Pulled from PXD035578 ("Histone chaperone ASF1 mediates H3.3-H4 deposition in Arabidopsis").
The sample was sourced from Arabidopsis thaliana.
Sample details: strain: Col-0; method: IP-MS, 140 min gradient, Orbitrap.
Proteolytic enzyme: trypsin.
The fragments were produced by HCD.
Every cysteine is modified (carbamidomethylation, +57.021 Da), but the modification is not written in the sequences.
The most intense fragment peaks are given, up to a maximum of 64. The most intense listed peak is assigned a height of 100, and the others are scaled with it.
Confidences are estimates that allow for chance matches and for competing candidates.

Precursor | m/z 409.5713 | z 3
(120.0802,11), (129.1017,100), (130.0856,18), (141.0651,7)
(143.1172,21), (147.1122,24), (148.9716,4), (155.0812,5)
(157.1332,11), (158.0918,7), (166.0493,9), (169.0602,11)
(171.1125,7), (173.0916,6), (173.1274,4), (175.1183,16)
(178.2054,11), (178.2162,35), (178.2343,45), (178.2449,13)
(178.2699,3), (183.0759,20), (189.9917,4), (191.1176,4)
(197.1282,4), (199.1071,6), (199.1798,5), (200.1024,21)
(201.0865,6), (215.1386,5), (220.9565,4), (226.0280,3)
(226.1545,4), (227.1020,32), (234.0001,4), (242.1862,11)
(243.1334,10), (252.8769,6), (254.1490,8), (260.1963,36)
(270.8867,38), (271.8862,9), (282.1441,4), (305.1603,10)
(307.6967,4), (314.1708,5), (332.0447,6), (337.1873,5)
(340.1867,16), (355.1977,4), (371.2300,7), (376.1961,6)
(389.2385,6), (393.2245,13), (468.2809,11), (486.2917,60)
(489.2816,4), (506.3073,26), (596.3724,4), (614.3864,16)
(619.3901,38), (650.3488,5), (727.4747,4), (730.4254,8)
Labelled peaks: 147.1122 -> y(1), 260.1963 -> y(2), 389.2385 -> y(3), 486.2917 -> y(4), 614.3864 -> y(5), 307.6967 -> y(5)++, 727.4747 -> y(6), 129.1017 -> y(1)-H2O, 130.0856 -> y(1)-NH3, 242.1862 -> y(2)-H2O, 371.2300 -> y(3)-H2O, 468.2809 -> y(4)-H2O, 596.3724 -> y(5)-H2O, 169.0602 -> b(2)-H2O, 282.1441 -> b(3)-H2O, 314.1708 -> internal LEA, 337.1873 -> internal KPE-H2O, 340.1867 -> internal PEL, 355.1977 -> internal KPE
Best hit: EGLEALKPELK
Match confidence: confident
Alternative assignments: nothing close
PTMs: none | Molecular formula: C55H95N13O18 | Precursor mass error: +0.2 ppm | Cleavages seen: 6 of 10 | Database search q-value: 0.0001 | Order taken from the database: E1-A5